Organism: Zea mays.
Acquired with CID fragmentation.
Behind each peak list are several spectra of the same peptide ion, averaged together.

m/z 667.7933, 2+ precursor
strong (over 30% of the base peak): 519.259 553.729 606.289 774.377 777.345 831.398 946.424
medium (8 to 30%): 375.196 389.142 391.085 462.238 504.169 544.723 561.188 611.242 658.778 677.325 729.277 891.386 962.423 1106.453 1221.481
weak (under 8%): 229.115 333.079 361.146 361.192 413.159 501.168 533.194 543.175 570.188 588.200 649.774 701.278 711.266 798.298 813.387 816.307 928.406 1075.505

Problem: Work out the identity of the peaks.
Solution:
m/z 361.192: y2 +WR
m/z 462.238: y3 +T
m/z 519.259: y4 +G
m/z 606.289: y5 +S
m/z 677.325: y6 +A
m/z 774.377: y7 +P
m/z 831.398: y8 +G
m/z 946.424: y9 +D
m/z 1106.453: y10 +C(cam)
m/z 553.729: y10 2+
m/z 1221.481: y11 +D
m/z 611.242: y11 2+
m/z 229.115: b2 +LD
m/z 389.142: b3 +C(cam)
m/z 504.169: b4 +D
m/z 561.188: b5 +G
m/z 729.277: b7 +PA
m/z 816.307: b8 +S
m/z 813.387: y8-H2O
m/z 928.406: y9-H2O
m/z 544.723: y10-H2O 2+
m/z 543.175: b5-H2O
m/z 711.266: b7-H2O
m/z 798.298: b8-H2O
m/z 361.146: a3
m/z 533.194: a5
m/z 701.278: a7
m/z 658.778: precursor-H2O 2+
m/z 333.079: int C(cam)DG
m/z 391.085: int DC(cam)D

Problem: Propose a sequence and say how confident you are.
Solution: LDC(cam)DGPASGTWR [near certain, 99%]